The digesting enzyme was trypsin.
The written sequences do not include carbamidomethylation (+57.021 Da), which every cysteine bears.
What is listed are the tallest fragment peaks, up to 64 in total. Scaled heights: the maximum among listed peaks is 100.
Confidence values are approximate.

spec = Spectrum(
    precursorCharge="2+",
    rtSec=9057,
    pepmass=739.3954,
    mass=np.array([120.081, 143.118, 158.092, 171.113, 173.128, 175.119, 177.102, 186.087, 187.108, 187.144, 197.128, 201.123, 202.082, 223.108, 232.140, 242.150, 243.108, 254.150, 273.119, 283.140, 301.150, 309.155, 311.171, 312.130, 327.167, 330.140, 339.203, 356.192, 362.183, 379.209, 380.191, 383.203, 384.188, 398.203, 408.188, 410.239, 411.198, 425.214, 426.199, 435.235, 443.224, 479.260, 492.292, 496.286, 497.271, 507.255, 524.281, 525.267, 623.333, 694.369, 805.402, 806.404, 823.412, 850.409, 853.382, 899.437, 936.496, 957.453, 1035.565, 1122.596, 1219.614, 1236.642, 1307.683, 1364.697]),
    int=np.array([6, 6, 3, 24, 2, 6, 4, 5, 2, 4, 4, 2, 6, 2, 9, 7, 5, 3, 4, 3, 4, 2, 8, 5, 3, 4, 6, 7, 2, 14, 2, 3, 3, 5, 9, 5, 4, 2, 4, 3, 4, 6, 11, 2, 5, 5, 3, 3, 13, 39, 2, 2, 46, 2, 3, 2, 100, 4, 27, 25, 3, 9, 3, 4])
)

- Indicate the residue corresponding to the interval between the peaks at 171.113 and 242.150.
  The separation is 71.037, consistent with alanine (A) at residue mass 71.037.

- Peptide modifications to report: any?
  The answer is no.

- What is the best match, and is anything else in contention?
  LGANSVLEAMLFGR
Confidence in the match: high, 99%

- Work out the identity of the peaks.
  175.119 [y1], 232.140 [y2], 379.209 [y3], 492.292 [y4], 623.333 [y5], 694.369 [y6], 823.412 [y7], 936.496 [y8], 1035.565 [y9], 1122.596 [y10], 1236.642 [y11], 1307.683 [y12], 1364.697 [y13], 171.113 [b2], 242.150 [b3], 356.192 [b4], 443.224 [b5], 158.092 [y1-NH3], 362.183 [y3-NH3], 805.402 [y7-H2O], 1219.614 [y11-NH3], 425.214 [b5-H2O], 426.199 [b5-NH3], 524.281 [b6-H2O], 525.267 [b6-NH3], 143.118 [a2], 186.087 [internal-AN], 187.108 [internal-SV], 202.082 [internal-NS], 243.108 [internal-GAN], 273.119 [internal-ANS], 283.140 [internal-NSV-H2O], 301.150 [internal-NSV], 330.140 [internal-GANS], 120.081 [Imm-F], 806.404 [y7-H2O M+1]

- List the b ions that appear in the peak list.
  b2, b3, b4 and b5.